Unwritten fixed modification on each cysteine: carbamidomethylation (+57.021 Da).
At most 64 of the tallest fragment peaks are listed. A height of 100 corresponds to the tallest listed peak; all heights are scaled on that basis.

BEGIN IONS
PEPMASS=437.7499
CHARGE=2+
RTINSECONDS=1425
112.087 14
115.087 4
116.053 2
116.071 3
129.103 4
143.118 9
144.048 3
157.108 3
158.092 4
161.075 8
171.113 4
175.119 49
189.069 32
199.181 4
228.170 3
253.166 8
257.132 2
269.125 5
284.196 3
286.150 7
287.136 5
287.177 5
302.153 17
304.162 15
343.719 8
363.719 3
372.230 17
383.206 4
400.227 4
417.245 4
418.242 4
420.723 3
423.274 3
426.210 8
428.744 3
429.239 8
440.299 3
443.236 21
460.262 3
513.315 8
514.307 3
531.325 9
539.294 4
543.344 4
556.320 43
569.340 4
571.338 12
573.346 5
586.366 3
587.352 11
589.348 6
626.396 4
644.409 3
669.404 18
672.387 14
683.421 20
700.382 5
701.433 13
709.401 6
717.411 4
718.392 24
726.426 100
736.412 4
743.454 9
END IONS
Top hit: MGLLRER (secure, 99%)
Theoretical neutral mass: 873.4855 Da
Mass error: -0.2 ppm
Observed mass: 873.485 Da
Residues whose order the peaks leave open: none
Peak identities: 112.087 (immonium R-NH3); 143.118 (internal GL-CO); 157.108 (y1-H2O); 158.092 (y1-NH3); 161.075 (a2); 171.113 (internal GL); 175.119 (y1); 189.069 (b2); 284.196 (internal GLL); 286.150 (y2-H2O); 287.136 (y2-NH3); 287.177 (y4++); 302.153 (b3); 304.162 (y2); 343.719 (y5++); 363.719 (y6-NH3++); 372.230 (y6++); 428.744 (precursor-H2O++); 429.239 (precursor-NH3++); 440.299 (internal GLLR); 443.236 (y3-NH3); 460.262 (y3); 543.344 (a5); 556.320 (y4-NH3); 571.338 (b5); 573.346 (y4); 669.404 (y5-NH3); 672.387 (a6); 700.382 (b6); 726.426 (y6-NH3); 743.454 (y6)

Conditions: Experimental condition: run type: standard. How were the ions fragmented? By HCD. No biological sample was used; the peptides were synthesised.